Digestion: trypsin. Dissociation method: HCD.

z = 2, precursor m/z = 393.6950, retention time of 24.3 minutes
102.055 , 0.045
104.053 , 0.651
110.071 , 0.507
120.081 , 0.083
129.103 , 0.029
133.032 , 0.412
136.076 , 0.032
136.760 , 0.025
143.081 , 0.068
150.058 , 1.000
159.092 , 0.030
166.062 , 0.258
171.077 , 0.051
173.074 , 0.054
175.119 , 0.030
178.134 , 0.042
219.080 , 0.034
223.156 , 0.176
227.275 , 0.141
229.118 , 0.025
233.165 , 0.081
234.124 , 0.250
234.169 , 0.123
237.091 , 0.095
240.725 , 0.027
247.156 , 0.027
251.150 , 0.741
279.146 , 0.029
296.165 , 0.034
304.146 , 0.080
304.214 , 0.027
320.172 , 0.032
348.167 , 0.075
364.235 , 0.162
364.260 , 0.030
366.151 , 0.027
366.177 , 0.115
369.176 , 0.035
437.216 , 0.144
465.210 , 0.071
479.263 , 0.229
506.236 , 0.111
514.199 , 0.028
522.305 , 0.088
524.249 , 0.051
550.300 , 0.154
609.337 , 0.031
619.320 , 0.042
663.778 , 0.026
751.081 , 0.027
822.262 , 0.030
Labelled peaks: 150.058 [y1], 237.091 [y2], 251.150 [b2], 364.235 [b3], 479.263 [b4], 550.300 [b5], 219.080 [y2-H2O], 619.320 [b6-H2O], 223.156 [a2], 522.305 [a5], 229.118 [int LD], 366.177 [int HLD], 437.216 [int HLDA], 104.053 [imm M], 110.071 [imm H]
Possible identities:
1. IHLDASM - 95%
PTMs: none | Elemental formula: C33H55N9O11S | Monoisotopic mass: 785.3742 Da | Mass error: +1.6 ppm | Explained intensity: 62% | Bond coverage: 5 of 6 | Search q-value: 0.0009 | Measured neutral mass: 785.375 Da | Peptide ends: one end was not made by the enzyme